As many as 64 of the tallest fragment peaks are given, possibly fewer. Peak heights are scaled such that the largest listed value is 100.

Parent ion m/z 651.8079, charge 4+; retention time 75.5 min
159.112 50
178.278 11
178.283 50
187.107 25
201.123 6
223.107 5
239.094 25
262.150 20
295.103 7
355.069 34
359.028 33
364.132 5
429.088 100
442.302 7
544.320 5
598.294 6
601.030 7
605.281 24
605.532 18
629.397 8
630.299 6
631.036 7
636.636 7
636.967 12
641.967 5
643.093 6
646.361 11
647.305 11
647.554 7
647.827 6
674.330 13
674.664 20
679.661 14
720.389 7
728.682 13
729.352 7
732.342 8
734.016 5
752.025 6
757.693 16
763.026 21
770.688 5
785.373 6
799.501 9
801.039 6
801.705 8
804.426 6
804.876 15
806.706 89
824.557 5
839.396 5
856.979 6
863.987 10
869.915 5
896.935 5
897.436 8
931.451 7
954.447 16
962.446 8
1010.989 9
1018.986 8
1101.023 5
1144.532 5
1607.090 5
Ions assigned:
m/z 159.11: a_2
m/z 187.11: b_2
m/z 262.15: y_2
m/z 598.29: y_15+++
m/z 605.28: y_20++++
m/z 605.53: y_20++++ 13C
m/z 636.64: y_16+++
m/z 636.97: y_16+++ 13C
m/z 647.31: prec-H2O++++
m/z 647.55: prec-NH3++++
m/z 674.33: y_17+++
m/z 674.66: y_17+++ 13C
m/z 728.68: y_18+++
m/z 757.69: y_19+++
m/z 804.88: y_13++
m/z 806.71: y_20+++
m/z 896.94: y_15++
m/z 897.44: y_15++ 13C
m/z 954.45: y_16++
m/z 1010.99: y_17++
Proposed peptides:
  SVM(+15.99)SYIDAINLAMKEEMERDSR 90%
Modified residues: oxidation on M3
Calculated monoisotopic mass: 2603.2030 Da
Matched intensity: 42%
Backbone bonds with an ion: 8 of 21
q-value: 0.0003
Protein: 2-oxoisovalerate dehydrogenase subunit beta (bfmBAB, P37941)
Position in protein: 2-23
Species: Bacillus subtilis
Observed mass: 2603.202 Da

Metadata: The origin of the sample is Bacillus subtilis subsp. subtilis str. 168. Sample conditions: strain: 168; material: cells, soluble proteome; treatment: in-cell crosslinking with DSSO; extract: crosslinked peptides enriched by cation exchange and size exclusion chromatography. The peptides come from proteins digested with trypsin. Source instrument: Orbitrap Fusion Lumos.